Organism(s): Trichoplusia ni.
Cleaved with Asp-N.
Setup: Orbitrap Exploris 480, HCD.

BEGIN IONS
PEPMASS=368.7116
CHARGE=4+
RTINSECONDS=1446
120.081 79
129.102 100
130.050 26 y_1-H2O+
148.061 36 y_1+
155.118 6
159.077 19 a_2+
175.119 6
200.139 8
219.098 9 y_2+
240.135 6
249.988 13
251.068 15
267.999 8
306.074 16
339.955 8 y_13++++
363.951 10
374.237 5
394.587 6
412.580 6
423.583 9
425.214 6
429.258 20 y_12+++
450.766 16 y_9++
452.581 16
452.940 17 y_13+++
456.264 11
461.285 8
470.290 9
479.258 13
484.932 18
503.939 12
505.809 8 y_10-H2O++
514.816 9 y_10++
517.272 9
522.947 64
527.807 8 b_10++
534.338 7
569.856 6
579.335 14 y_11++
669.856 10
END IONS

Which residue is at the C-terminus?
Glutamate [E].

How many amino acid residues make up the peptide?
14 amino acid residues.

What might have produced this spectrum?
1. DAKEKARLAAKAAE (confidence 0.99)